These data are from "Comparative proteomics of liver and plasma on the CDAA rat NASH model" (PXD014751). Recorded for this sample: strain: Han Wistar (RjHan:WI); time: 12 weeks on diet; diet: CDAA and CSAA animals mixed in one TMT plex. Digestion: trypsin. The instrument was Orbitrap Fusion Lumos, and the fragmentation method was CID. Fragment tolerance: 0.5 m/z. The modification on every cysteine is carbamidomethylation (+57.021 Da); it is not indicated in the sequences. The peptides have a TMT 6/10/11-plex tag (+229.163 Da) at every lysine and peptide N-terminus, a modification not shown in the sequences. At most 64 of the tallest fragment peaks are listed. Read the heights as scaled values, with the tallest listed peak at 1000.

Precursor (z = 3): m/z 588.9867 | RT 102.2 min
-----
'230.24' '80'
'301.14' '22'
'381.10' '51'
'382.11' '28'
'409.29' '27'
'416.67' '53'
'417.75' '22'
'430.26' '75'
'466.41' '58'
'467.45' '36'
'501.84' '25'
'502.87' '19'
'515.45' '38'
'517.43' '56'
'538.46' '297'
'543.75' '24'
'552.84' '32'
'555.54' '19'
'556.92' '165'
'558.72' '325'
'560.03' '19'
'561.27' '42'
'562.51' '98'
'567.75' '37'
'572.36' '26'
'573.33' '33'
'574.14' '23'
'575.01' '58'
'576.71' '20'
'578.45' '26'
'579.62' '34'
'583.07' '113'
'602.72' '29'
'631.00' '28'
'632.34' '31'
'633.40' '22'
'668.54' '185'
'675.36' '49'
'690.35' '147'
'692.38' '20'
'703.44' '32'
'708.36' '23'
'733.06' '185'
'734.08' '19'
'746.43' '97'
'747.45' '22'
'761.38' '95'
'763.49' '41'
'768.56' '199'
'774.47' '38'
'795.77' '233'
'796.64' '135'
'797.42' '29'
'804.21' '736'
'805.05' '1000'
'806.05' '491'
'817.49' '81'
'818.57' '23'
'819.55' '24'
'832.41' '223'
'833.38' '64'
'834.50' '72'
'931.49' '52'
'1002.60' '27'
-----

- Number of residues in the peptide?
  Residues: 12.

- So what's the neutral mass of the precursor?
  By the relation M = (m/z − 1.00728) × 3, M is 1763.938 Da.

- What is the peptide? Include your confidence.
  1. AEMEAAVAACKR [secure]

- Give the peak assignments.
  y3 at 692.38; y4 at 763.49; y5 at 834.50; y8^2 at 538.46; y10^2 at 668.54; y11^2 at 733.06; b1 at 301.14; b2 at 430.26; b3 at 561.27; b4 at 690.35; b5 at 761.38; b6 at 832.41; b6^2 at 416.67; b7 at 931.49; b7^2 at 466.41; b8 at 1002.60; b8^2 at 501.84; b11^2 at 795.77; y3-17 at 675.36; y4-17 at 746.43; y5-17 at 817.49; precursor-18^3 at 583.07; y4-17+i at 747.45; y5-17+i at 818.57; b6+i at 833.38

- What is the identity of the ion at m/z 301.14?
  The signal at m/z 301.14 corresponds to b1, namely the first residue (A), charge 1+.

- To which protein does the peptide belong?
  Methylmalonate-semialdehyde/malonate-semialdehyde dehydrogenase [acylating], mitochondrial (Aldh6a1, Q02253), residues 77 to 88.

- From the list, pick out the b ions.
  b1, b2, b3, b4, b5, b6, b7, b8 and b11.

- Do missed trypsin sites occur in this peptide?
  1, on the C-terminal side of K11.